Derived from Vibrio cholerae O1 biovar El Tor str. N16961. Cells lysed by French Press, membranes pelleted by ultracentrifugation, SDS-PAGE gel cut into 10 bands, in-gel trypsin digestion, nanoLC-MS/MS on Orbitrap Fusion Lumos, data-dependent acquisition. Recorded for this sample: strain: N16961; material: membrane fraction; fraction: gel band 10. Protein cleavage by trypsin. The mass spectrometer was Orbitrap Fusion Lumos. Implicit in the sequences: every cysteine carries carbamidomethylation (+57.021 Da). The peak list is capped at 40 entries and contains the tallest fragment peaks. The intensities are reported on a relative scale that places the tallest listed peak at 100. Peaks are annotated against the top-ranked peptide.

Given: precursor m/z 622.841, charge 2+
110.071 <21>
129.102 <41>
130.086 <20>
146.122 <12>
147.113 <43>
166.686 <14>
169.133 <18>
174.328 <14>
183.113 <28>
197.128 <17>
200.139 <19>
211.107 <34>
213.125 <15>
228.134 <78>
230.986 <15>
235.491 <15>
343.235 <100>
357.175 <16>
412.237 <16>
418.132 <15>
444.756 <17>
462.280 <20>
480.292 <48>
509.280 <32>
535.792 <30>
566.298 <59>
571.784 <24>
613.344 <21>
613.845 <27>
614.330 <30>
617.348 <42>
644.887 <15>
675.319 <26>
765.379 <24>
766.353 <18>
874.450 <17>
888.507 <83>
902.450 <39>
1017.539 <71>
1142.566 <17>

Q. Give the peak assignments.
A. y1+ = 147.113, y3+ = 343.235, y4+ = 480.292, y5+ = 617.348, y8+ = 888.507, y8++ = 444.756, y9+ = 1017.539, y9++ = 509.280, y10++ = 566.298, b2+ = 228.134, b3+ = 357.175, b7+ = 765.379, b8+ = 902.450, y1-H2O+ = 129.102, y1-NH3+ = 130.086, y4-H2O+ = 462.280, b2-NH3+ = 211.107, a2+ = 200.139, a8+ = 874.450, p-H2O++ = 613.845, p-NH3++ = 614.330, int(PV-CO) = 169.133, int(PV) = 197.128, Imm-H = 110.071

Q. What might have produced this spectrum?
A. LNEGTLHHPVK [99%]

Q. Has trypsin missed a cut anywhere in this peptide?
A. The peptide contains none.

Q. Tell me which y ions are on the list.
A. y1, y3, y4, y5, y8, y9 and y10.